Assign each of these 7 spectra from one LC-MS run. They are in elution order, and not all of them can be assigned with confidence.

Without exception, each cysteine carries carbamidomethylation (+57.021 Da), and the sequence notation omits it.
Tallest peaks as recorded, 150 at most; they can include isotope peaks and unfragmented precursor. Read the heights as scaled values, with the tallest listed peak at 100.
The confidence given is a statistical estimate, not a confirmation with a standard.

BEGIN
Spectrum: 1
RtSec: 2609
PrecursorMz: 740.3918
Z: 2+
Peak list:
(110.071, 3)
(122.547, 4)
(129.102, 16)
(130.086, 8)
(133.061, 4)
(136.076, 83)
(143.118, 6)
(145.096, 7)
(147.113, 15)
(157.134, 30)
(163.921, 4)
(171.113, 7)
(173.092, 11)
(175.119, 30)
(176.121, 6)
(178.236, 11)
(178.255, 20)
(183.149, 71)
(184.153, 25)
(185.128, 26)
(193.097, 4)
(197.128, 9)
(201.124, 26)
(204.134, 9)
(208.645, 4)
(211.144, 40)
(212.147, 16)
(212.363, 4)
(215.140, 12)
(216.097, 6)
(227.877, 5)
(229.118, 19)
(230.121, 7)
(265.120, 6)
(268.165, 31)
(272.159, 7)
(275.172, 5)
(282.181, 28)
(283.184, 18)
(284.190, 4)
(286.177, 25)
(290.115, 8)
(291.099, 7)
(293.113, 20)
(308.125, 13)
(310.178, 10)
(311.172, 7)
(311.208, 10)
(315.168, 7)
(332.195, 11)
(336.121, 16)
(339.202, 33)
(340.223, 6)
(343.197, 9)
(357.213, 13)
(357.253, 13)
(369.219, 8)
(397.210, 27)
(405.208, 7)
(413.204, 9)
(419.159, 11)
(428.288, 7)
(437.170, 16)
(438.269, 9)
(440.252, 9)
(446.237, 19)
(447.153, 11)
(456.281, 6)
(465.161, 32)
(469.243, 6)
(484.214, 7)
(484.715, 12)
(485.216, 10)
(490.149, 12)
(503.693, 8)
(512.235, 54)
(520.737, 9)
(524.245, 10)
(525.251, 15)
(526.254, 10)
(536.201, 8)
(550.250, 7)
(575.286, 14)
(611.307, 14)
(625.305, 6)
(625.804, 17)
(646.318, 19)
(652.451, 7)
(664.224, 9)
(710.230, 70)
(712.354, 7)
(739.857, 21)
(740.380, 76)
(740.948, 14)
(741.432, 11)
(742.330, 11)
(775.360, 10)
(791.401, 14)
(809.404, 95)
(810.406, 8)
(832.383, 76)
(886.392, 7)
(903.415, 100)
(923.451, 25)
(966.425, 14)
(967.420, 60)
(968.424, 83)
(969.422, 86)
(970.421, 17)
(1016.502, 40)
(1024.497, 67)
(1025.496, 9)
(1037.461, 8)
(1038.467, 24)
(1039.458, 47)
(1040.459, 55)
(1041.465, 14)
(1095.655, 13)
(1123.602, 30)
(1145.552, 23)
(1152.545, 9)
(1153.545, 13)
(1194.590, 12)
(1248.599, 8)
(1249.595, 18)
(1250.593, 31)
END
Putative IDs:
  ALTAVTNPTVN[Deamidated]SYK | confident, 99%
Theoretical neutral mass: 1478.7617 Da
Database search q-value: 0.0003
Matched peaks:
129.102,y1-H2O+
130.086,y1-NH3+
136.076,imm(Y)
147.113,y1+
157.134,a2+
185.128,b2+
268.165,b3-H2O+
272.159,int(TAV)
286.177,b3+
310.178,y2+
315.168,int(VTN)
339.202,b4-H2O+
357.213,b4+
397.210,y3+
405.208,y7++
413.204,int(PTVN[Deamidated])
428.288,a5+
438.269,b5-H2O+
456.281,b5+
512.235,y4+
611.307,y5+
712.354,y6+
791.401,y7-H2O+
809.404,y7+
810.406,y7+ 13C
923.451,y8+
1024.497,y9+
1025.496,y9+ 13C
1194.590,y11+

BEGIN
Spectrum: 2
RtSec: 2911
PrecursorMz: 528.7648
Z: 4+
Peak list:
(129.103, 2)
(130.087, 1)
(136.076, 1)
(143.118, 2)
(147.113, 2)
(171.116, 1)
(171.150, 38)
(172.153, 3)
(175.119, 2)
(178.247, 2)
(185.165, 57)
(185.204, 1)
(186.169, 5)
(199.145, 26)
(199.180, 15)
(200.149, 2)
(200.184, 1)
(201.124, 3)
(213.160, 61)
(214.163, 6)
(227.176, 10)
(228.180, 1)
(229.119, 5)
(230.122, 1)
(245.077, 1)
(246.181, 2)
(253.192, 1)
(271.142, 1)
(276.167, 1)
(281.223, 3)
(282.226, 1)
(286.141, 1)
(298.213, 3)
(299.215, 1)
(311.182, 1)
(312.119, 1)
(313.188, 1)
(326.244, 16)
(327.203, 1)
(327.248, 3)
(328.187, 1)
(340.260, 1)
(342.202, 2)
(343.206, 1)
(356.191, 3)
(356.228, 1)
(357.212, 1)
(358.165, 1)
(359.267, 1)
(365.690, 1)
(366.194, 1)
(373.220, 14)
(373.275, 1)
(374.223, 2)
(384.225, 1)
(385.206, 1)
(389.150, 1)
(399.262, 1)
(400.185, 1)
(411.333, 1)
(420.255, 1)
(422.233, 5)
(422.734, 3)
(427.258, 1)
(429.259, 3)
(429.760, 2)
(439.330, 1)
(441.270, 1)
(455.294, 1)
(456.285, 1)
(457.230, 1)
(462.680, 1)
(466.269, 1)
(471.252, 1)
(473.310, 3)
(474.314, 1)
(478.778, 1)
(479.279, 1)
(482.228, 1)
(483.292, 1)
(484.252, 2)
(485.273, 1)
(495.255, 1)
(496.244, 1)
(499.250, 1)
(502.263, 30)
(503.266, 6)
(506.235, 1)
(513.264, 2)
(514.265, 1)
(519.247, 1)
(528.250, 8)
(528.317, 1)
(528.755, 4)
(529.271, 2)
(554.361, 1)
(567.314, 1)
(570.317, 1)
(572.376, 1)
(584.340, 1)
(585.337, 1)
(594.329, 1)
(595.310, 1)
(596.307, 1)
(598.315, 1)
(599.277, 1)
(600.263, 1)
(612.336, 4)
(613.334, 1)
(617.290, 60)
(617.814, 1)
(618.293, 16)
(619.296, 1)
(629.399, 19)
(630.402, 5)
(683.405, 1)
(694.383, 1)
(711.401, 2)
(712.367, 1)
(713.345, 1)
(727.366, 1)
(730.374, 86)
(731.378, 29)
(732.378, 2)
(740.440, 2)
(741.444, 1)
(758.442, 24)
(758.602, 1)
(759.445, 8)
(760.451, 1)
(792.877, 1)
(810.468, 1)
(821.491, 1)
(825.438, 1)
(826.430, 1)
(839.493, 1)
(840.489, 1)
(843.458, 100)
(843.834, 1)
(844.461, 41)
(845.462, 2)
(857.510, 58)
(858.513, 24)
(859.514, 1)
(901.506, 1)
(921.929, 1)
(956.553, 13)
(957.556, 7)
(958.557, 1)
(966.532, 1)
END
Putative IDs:
  AVVGSNMFAHESGIHADGALK isolated at M+1 | doubtful, 30%
Matched peaks:
129.103,y1-H2O+
130.087,y1-NH3+
143.118,a2+
147.113,y1+
171.116,b2+
327.203,b4+
356.191,y7++
485.273,y5-H2O+
617.814,y12++

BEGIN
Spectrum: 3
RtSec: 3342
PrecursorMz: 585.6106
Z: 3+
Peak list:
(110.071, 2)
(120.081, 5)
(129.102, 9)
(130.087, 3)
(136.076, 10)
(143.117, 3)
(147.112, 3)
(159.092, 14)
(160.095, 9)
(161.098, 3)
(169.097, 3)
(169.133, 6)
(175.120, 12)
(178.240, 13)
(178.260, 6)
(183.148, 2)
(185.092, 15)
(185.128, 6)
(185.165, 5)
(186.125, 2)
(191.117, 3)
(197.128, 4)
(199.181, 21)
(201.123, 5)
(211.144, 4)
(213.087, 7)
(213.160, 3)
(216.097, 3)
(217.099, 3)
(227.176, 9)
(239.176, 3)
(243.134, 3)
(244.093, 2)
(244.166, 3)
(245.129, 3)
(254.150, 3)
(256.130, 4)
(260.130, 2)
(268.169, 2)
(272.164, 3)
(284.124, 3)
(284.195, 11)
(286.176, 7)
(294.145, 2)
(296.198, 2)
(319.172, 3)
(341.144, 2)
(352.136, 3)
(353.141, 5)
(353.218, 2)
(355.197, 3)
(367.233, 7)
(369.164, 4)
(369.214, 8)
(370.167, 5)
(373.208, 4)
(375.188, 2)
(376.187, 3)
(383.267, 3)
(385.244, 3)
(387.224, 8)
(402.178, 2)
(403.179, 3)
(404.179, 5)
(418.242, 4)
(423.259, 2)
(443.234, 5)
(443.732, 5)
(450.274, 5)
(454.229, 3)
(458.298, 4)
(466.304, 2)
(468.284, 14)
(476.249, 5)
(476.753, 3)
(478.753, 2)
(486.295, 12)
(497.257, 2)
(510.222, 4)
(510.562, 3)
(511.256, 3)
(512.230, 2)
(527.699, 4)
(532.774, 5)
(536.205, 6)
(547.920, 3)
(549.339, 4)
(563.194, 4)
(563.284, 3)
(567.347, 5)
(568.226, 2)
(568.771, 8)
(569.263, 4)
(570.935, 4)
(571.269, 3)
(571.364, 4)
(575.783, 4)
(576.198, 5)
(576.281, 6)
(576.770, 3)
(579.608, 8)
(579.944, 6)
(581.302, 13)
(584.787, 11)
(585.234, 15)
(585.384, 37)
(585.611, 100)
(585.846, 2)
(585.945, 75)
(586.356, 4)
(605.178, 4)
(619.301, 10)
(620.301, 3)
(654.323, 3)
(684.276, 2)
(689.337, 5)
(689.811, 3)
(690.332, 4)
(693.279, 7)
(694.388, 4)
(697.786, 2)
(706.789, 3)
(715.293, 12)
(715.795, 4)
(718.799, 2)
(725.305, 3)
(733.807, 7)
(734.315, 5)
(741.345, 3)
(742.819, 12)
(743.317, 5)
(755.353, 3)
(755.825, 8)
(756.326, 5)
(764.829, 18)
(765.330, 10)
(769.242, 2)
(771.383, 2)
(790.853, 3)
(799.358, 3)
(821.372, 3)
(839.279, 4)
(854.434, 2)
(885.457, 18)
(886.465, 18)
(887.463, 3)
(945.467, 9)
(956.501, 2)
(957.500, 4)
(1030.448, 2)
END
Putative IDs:
  LIVGIGGSATNDGGAGMAR with a calcium ion in place of two protons (+37.947 Da); the site is not settled | tentative, 40%
Matched peaks:
175.120,y1+
199.181,a2+
227.176,b2+
383.267,b4+
510.222,y17+++
547.920,y18+++
579.608,prec-H2O+++
579.944,prec-H2O+++ 13C
585.611,prec+++
585.945,prec+++ 13C
619.301,y7+
620.301,y7+ 13C
706.789,y16-NH3++
715.293,y16++
715.795,y16++ 13C
755.825,y17-H2O++
756.326,y17-H2O++ 13C
764.829,y17++
765.330,y17++ 13C
821.372,y18++

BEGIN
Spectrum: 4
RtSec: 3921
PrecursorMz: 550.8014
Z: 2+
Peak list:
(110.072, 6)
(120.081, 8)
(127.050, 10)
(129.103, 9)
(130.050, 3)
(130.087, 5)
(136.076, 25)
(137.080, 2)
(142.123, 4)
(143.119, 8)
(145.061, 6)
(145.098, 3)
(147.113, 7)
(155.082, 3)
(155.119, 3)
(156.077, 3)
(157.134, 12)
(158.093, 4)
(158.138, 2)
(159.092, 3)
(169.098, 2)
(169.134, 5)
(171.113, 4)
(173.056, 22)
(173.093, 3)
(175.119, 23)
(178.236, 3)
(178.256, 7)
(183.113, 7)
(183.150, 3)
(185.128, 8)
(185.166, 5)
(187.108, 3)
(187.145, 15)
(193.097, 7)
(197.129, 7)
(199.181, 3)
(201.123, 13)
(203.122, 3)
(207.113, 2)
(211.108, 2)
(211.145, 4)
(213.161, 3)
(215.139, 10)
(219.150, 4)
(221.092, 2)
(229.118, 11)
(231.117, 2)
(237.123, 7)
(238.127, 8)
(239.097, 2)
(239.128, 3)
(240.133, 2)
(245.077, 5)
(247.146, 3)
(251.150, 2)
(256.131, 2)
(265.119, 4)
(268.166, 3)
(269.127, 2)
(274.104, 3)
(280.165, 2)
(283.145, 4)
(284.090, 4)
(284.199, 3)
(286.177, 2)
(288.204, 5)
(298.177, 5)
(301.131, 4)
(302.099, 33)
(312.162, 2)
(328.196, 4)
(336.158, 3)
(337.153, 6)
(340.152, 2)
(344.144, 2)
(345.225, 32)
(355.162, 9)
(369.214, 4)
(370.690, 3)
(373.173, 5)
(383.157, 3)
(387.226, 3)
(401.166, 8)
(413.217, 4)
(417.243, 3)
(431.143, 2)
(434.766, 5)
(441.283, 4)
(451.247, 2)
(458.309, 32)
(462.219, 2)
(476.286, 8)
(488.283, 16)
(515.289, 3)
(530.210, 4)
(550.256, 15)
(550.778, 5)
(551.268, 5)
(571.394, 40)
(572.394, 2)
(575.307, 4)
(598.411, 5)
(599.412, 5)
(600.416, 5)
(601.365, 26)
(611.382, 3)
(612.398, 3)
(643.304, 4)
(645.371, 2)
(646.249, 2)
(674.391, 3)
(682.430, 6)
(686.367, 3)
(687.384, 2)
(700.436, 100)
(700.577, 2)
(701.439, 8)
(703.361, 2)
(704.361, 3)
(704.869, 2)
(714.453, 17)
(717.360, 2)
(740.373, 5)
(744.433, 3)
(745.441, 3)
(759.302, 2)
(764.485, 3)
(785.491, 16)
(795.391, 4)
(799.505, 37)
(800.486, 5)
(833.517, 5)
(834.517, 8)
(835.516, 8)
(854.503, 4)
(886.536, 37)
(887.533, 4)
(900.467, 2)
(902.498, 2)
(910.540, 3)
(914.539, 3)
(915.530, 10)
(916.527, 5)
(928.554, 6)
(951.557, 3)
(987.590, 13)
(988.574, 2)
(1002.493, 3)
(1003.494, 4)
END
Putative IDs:
  GDEVEIIGLR | confident, 99%
Theoretical neutral mass: 1099.5873 Da
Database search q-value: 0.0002
Matched peaks:
143.119,int(IG-CO)
145.061,a2+
158.093,y1-NH3+
171.113,int(IG)
173.056,b2+
175.119,y1+
201.123,int(EV-CO)
211.108,int(EV-H2O)
229.118,int(EV)
245.077,int(DE)
274.104,a3+
284.090,b3-H2O+
284.199,int(IIG)
288.204,y2+
302.099,b3+
328.196,y3-NH3+
344.144,int(DEV)
345.225,y3+
373.173,a4+
383.157,b4-H2O+
401.166,b4+
441.283,y4-NH3+
458.309,y4+
530.210,b5+
571.394,y5+
572.394,y5+ 13C
682.430,y6-H2O+
700.436,y6+
701.439,y6+ 13C
795.391,b8-H2O+
799.505,y7+
910.540,y8-H2O+
928.554,y8+

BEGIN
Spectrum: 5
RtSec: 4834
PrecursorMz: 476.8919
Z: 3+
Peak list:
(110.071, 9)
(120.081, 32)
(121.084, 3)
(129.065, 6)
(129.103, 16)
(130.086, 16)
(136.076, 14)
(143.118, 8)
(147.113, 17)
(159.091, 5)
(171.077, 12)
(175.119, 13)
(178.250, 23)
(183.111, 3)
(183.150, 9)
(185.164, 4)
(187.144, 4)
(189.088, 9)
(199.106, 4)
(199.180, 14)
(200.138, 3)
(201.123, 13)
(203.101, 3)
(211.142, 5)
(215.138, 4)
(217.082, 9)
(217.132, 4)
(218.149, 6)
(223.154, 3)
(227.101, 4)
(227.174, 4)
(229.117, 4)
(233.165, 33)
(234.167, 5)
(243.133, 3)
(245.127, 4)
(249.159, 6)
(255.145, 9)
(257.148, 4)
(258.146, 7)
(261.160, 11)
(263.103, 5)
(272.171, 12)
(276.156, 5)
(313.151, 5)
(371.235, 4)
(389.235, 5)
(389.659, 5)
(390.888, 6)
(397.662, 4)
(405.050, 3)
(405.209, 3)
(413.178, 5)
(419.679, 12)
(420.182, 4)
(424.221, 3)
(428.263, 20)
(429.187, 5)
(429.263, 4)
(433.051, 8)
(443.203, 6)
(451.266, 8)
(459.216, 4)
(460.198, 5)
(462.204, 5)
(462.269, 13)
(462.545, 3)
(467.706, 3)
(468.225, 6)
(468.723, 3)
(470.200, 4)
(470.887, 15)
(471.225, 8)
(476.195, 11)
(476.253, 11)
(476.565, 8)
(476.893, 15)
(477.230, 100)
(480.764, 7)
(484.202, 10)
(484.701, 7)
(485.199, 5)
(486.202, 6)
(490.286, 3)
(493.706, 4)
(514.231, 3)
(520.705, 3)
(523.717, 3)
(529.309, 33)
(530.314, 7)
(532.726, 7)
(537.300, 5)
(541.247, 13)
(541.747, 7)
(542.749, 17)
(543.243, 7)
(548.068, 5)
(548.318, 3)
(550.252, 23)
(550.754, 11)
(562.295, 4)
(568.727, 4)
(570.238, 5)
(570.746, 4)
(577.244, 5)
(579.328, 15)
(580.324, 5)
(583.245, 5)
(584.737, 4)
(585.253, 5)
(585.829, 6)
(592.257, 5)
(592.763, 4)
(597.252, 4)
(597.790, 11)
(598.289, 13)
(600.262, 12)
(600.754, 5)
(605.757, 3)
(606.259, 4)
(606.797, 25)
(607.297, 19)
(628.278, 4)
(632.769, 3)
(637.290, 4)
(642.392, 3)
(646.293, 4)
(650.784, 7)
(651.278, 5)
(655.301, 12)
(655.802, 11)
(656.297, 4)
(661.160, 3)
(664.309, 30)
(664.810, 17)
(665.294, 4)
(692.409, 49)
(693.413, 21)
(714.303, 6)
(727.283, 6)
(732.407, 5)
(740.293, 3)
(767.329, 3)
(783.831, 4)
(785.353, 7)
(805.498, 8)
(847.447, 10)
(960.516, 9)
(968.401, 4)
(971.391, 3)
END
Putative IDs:
  TDILEVEEPFAK with a calcium ion in place of two protons (+37.947 Da) (unlocalised) | fairly confident, 90%
Matched peaks:
120.081,imm(F)
121.084,imm(F) 13C
129.103,y1-H2O+
130.086,y1-NH3+
147.113,y1+
183.111,y3++
189.088,a2+
200.138,y2-H2O+
201.123,y2-NH3+
217.082,b2+
218.149,y2+
429.187,y7++
462.269,y4+
470.887,prec-H2O+++
471.225,prec-H2O+++ 13C
476.893,prec+++
493.706,y8++
541.247,y9-H2O++
541.747,y9-H2O++ 13C
550.252,y9++
550.754,y9++ 13C
597.790,y10-H2O++
598.289,y10-NH3++
606.797,y10++
607.297,y10++ 13C
655.301,y11-H2O++
655.802,y11-H2O++ 13C
664.309,y11++
664.810,y11++ 13C
740.293,y6-H2O+
968.401,y8-H2O+

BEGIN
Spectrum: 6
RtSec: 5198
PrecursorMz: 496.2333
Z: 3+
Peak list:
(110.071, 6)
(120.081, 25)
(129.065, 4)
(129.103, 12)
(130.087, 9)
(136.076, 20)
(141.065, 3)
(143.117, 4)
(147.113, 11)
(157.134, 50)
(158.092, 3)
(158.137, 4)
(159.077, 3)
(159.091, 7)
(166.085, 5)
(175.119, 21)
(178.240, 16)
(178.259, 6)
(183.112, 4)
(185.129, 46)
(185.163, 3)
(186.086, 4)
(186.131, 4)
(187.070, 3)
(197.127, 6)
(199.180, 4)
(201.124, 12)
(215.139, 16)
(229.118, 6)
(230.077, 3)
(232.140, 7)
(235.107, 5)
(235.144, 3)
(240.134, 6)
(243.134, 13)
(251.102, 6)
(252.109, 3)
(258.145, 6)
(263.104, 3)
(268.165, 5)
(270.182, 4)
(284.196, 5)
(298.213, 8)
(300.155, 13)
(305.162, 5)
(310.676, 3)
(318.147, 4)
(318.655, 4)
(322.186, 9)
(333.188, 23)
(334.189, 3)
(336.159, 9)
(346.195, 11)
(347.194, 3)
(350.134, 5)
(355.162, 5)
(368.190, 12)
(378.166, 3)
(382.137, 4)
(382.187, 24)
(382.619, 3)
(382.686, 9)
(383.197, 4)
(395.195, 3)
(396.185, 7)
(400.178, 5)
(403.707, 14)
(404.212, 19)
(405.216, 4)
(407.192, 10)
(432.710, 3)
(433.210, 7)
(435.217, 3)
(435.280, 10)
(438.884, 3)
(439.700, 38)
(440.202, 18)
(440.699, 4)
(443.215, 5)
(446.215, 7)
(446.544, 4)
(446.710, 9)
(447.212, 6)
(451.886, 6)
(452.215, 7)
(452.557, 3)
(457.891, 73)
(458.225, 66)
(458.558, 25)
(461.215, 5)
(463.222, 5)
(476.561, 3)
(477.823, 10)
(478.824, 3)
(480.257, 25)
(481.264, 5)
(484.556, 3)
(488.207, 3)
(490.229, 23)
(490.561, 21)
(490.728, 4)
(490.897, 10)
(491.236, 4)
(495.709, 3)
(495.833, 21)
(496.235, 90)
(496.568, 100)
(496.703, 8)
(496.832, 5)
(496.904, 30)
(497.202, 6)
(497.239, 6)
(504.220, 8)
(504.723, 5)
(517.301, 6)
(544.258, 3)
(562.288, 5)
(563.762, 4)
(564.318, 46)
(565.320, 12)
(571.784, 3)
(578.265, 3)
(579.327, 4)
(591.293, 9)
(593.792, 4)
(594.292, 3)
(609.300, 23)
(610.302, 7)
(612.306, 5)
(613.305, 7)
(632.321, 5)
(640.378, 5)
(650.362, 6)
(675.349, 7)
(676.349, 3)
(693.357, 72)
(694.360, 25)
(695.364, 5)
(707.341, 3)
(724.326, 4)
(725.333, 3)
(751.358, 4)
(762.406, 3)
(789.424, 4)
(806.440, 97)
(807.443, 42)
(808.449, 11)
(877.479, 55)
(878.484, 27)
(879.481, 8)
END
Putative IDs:
  DGQVIIVDEFTGR with a calcium ion in place of two protons (+37.947 Da) (unlocalised) | tentative, 40%
Matched peaks:
120.081,imm(F)
158.092,y1-NH3+
175.119,y1+
232.140,y2+
333.188,y3+
334.189,y3+ 13C
400.178,b4+
438.884,y11+++
457.891,y12+++
458.225,y12+++ 13C
458.558,y12+++ 13C2
480.257,y4+
481.264,y4+ 13C
490.229,prec-H2O+++
490.561,prec-H2O+++ 13C
490.897,prec-H2O+++ 13C2
491.236,prec-H2O+++ 13C3
496.235,prec+++
496.568,prec+++ 13C
496.904,prec+++ 13C2
497.239,prec+++ 13C3
544.258,y9++
591.293,y5-H2O+
593.792,y10++
594.292,y10++ 13C
609.300,y5+
610.302,y5+ 13C

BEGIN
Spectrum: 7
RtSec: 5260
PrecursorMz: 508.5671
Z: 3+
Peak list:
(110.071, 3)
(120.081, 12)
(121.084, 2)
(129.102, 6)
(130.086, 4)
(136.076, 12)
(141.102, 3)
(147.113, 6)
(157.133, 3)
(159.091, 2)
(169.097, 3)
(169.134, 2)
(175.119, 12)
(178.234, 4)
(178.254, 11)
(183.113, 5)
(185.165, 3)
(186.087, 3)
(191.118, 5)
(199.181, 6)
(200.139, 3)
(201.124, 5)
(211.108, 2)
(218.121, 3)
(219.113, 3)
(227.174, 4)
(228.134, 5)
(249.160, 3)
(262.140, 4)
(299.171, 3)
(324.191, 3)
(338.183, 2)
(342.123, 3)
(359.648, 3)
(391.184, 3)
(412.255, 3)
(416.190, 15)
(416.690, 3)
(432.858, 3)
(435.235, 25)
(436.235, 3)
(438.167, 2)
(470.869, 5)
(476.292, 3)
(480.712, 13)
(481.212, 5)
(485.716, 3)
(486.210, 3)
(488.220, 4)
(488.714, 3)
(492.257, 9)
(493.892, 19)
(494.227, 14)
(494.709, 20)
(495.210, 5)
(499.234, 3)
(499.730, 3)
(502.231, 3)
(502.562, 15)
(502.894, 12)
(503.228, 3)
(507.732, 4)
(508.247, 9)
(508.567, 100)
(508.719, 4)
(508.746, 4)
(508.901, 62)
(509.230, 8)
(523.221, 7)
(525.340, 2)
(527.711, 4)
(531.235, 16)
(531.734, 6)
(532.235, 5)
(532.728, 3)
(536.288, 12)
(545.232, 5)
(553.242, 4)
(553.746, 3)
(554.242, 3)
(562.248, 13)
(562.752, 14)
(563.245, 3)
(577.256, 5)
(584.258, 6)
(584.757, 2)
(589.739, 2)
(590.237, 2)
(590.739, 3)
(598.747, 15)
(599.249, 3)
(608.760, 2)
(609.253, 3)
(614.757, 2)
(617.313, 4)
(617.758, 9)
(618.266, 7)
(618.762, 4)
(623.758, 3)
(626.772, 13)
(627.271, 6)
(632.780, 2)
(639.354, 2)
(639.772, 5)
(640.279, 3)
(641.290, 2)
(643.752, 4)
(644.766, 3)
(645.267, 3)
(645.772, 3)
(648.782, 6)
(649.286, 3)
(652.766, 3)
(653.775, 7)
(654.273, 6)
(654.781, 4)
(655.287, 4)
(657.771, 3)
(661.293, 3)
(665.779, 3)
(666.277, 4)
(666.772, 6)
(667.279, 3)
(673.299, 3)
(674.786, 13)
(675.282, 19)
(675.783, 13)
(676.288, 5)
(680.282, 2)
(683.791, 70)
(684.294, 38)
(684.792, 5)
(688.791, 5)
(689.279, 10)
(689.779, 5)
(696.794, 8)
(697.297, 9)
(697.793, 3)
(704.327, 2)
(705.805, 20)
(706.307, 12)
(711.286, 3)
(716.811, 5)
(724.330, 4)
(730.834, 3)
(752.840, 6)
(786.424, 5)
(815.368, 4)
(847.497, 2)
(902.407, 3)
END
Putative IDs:
  INEFGFIETPYR plus a calcium ion in place of two protons (+37.947 Da), site not determined | fairly confident, 90%
Matched peaks:
120.081,imm(F)
121.084,imm(F) 13C
136.076,imm(Y)
175.119,y1+
200.139,a2+
211.108,b2-NH3+
218.121,y3++
228.134,b2+
338.183,y2+
432.858,y10+++
435.235,y3+
436.235,y3+ 13C
470.869,y11+++
502.562,prec-H2O+++
502.894,prec-H2O+++ 13C
503.228,prec-H2O+++ 13C2
508.567,prec+++
508.901,prec+++ 13C
536.288,y4+
584.258,y9++
584.757,y9++ 13C
639.772,y10-H2O++
640.279,y10-H2O++ 13C
648.782,y10++
649.286,y10++ 13C
696.794,y11-H2O++
697.297,y11-NH3++
697.793,y11-NH3++ 13C
705.805,y11++
706.307,y11++ 13C

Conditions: The sample originates from Moorella thermoacetica ATCC 39073. Sample details: strain: ATCC 39073. enzyme=trypsin. Instrument and fragmentation method: Orbitrap Fusion Lumos, HCD.